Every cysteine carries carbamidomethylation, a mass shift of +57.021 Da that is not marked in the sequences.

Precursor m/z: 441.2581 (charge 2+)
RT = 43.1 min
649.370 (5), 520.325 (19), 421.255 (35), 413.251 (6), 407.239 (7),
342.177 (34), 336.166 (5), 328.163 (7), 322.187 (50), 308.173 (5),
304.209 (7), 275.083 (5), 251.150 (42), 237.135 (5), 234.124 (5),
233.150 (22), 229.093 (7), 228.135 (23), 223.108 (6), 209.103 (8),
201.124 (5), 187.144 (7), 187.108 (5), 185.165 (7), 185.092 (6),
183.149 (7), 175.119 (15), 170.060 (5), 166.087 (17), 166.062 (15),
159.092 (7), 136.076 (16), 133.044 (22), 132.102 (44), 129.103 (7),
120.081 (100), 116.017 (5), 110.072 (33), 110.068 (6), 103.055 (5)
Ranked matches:
- LHAVVETL: 99%
Mods: none; Chemical formula: C40H68N10O12; Monoisotopic mass: 880.5018 Da; Precursor error: -0.2 ppm; Matched intensity: 41%; Backbone bonds with an ion: 6 of 7; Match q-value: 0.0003; Protein: Sorting nexin-1 (SNX1, Q13596); Neutral mass: 880.502 Da; Order taken from the database: L1-H2
Assignments: 132.102 -> y1, 233.150 -> y2, 251.150 -> b2, 322.187 -> b3, 421.255 -> b4, 520.325 -> b5, 649.370 -> b6, 308.173 -> internal HAV, 407.239 -> internal HAVV, 110.072 -> H immonium

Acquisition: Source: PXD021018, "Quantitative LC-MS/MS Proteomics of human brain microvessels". Species sampled: Homo sapiens. Protein digestion was performed with trypsin. Instrument: Q Exactive HF; fragmentation: HCD.